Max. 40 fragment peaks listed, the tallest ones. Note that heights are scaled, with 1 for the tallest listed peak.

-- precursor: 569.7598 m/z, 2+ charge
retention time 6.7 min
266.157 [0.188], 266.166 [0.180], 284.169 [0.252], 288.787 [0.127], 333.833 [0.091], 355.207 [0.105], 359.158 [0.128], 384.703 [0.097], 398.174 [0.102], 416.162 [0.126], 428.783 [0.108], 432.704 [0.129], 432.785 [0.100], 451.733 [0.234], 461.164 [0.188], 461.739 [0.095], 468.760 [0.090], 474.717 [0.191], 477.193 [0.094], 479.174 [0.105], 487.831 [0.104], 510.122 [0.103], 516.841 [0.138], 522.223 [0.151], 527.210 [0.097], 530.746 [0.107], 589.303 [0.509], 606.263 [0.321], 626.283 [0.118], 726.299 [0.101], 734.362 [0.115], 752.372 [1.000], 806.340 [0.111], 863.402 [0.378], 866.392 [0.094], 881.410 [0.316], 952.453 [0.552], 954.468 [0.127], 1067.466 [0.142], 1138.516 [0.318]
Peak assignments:
ion	m/z
y2+ +HK	284.169
y3+ +A	355.207
y5+ +YA	589.303
y6+ +Y	752.372
y7+ +E	881.410
y8+ +A	952.453
y9+ +D	1067.466
y2-H2O+	266.157
y7-H2O+	863.402
y7-NH3++	432.704
precursor+	1138.516
int. DAEY	479.174
int. AEYY	527.210
Interpretation: ADAEYYAAHK (confidence 0.99)
Precursor error: -3.5 ppm; Share of listed intensity explained: 54%; Cleavages seen: 7 of 9; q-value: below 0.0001; Protein: Erlin (ERLIN1, G3N0U8); Location: 260-269; Protein's organism: Bos taurus; Precursor neutral mass: 1137.505 Da; Order not shown by the fragments: Y6-A7, H9-K10

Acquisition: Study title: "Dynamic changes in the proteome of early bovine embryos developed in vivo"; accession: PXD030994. Taxonomy: Bos taurus. The sample: strain: Holstein (donor dams); material: pooled embryos; setting: developed in vivo; time: blastocyst. enzyme=trypsin. Data were collected on timsTOF Pro.